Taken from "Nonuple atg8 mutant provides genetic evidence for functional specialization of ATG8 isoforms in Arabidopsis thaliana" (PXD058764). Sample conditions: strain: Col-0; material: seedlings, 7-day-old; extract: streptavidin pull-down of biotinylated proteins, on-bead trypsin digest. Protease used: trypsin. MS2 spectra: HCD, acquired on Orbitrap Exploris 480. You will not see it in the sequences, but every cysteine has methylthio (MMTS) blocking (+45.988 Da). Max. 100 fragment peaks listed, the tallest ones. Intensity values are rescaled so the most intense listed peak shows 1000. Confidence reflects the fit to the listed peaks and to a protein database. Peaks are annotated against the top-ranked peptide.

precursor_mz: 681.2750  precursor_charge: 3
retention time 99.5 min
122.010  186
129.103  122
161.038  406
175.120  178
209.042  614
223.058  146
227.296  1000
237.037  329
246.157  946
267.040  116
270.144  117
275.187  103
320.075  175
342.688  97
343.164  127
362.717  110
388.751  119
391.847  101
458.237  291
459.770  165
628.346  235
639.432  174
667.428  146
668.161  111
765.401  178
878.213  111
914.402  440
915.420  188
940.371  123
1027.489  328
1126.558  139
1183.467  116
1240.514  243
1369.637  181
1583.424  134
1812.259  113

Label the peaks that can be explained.
y2 (246.157) | a2 (209.042) | y8 (914.402) | b2 (237.037) | y9 (1027.489) | y4 (458.237) | y6 (628.346) | y12 (1369.637) | y1 (175.120) | y7 (765.401) | y10 (1126.558) | int VNE (343.164)

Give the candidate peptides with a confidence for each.
SCCTSVNEVICHGIPDAR
Assignment confidence: 99%

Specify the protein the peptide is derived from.
Methionine aminopeptidase 1A (MAP1A, Q9SLN5), residues 203 to 220; it is shared, with other genes numbering 2.

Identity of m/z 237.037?
m/z 237.037, ion b2, the first 2 residues (SC), charge 1+.